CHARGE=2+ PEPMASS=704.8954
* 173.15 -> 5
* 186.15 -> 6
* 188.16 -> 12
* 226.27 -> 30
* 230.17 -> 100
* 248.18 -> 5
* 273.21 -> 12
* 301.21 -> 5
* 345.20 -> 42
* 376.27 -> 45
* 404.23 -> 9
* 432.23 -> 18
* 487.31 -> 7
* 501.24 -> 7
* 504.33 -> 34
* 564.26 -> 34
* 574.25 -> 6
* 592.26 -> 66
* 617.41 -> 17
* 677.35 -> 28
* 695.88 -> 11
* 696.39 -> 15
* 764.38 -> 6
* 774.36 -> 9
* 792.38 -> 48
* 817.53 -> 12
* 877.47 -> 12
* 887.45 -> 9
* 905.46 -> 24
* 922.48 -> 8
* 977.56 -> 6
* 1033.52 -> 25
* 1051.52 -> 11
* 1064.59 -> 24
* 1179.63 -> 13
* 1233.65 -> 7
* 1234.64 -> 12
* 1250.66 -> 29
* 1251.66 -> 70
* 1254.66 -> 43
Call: (+229.16)-DSC(+57.02)ISLQK(+229.16)
Match confidence: 0.99
Formula: C54[13C]8H107N13[15N]2O19S
Calculated monoisotopic mass: 1407.7797 Da
Error: -2.5 ppm
Matched intensity: 66%
Backbone bonds with an ion: 6 of 7
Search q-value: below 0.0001
Protein: Calcium-binding and coiled-coil domain-containing protein 2 (CALCOCO2, Q13137)
Location: 161-168
Neutral mass: 1407.776 Da
Residues whose order the peaks leave open: I4-S5
Labelled peaks:
* 173.15 -> 5 = ?
* 186.15 -> 6 = ?
* 188.16 -> 12 = ?
* 226.27 -> 30 = ?
* 230.17 -> 100 = intact tag
* 248.18 -> 5 = ?
* 273.21 -> 12 = ?
* 301.21 -> 5 = ?
* 345.20 -> 42 = b1
* 376.27 -> 45 = y1
* 404.23 -> 9 = a2
* 432.23 -> 18 = b2
* 487.31 -> 7 = y2-NH3
* 501.24 -> 7 = ?
* 504.33 -> 34 = y2
* 564.26 -> 34 = a3
* 574.25 -> 6 = b3-H2O
* 592.26 -> 66 = b3
* 617.41 -> 17 = y3
* 677.35 -> 28 = ?
* 695.88 -> 11 = precursor-H2O++
* 696.39 -> 15 = precursor-H2O++ iso1
* 764.38 -> 6 = a5
* 774.36 -> 9 = b5-H2O
* 792.38 -> 48 = b5
* 817.53 -> 12 = y5
* 877.47 -> 12 = a6
* 887.45 -> 9 = b6-H2O
* 905.46 -> 24 = b6
* 922.48 -> 8 = ?
* 977.56 -> 6 = y6
* 1033.52 -> 25 = b7
* 1051.52 -> 11 = ?
* 1064.59 -> 24 = y7
* 1179.63 -> 13 = ?
* 1233.65 -> 7 = ?
* 1234.64 -> 12 = ?
* 1250.66 -> 29 = ?
* 1251.66 -> 70 = ?
* 1254.66 -> 43 = ?

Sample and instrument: This sample is of Homo sapiens origin. The sample: strain: SaOS-2; material: osteosarcoma cells; tmt mix: MST4 overexpression and empty vector control, three replicates each. Cleavage enzyme: trypsin. Spectra from Orbitrap Fusion, fragmentation method HCD.